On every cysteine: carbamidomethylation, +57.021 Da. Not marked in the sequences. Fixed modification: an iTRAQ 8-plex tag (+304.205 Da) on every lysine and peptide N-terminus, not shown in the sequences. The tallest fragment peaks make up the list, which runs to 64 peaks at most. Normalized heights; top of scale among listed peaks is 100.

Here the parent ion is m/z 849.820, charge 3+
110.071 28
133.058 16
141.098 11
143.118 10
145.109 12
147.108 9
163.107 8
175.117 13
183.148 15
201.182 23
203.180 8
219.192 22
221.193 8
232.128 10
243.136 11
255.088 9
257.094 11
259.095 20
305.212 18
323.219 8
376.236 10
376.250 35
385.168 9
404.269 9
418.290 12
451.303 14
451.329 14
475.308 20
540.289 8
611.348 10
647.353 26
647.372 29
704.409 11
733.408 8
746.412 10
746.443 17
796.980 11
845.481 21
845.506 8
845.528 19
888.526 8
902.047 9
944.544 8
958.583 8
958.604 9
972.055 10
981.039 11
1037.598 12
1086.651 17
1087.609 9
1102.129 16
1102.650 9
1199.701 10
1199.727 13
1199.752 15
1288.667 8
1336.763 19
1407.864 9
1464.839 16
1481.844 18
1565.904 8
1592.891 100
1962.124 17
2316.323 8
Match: AVGDVVLQLHAGQPLTGIEIVN (99%)
Modifications: only the fixed ones; Chemical formula: C107[13C]7H191N30[15N]O34; Matched intensity: 45%; Bond coverage: 15 of 21; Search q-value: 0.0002; Precursor neutral mass: 2546.438 Da
Matched peaks: 1592.891 [b13] | 376.250 [b1] | 647.372 [b4] | 110.071 [imm(H)] | 845.481 [b14++] | 1336.763 [b10] | 305.212 [tag ion] | 1086.651 [b8] | 746.443 [b5] | 1464.839 [b12] | 1102.129 [b19++] | 1199.727 [b9] | 1037.598 [b18++] | 243.136 [internal-IE] | 704.409 [b11++] | 232.128 [y2] | 1199.701 [b21-NH3++] | 972.055 [b17-H2O++] | 845.506 [b6] | 958.583 [b7] | 2316.323 [b20]

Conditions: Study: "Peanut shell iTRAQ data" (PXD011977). The sample was sourced from Arachis hypogaea. Conditions of this sample: run type: fraction series; material: shell; extract: high-pH reversed-phase peptide fraction; itraq channels: mixed treatment conditions. The proteins underwent trypsin digestion. Run on TripleTOF 5600.